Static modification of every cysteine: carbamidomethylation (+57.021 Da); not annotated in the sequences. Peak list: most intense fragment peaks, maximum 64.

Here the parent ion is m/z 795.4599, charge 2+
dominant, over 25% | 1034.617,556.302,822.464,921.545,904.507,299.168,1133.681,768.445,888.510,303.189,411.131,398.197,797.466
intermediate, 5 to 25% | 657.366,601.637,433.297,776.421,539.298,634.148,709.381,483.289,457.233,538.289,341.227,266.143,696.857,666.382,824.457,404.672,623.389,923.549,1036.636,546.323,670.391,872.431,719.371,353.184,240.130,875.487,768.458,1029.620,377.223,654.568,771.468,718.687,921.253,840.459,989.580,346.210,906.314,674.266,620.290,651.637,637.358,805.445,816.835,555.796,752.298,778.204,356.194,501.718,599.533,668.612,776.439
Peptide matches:
* GTGGALVLVLYDK[Carbamyl]IK - 0.35
* something unlisted - 0.65
Measured neutral mass: 1588.905 Da
Fragment assignments: 546.323 -> y4, 709.381 -> y5, 822.464 -> y6, 921.545 -> y7, 1034.617 -> y8, 1133.681 -> y9, 457.233 -> b6, 556.302 -> b7, 768.458 -> b9, 805.445 -> y6-NH3, 904.507 -> y7-NH3, 538.289 -> b7-H2O, 299.168 -> int(GGAL)

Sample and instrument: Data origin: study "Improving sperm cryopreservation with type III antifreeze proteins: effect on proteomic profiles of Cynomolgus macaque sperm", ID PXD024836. Sample conditions: organism: Macaca fascicularis; material: sperm. Digestion was done with trypsin. Tandem mass spectra were obtained on timsTOF Pro.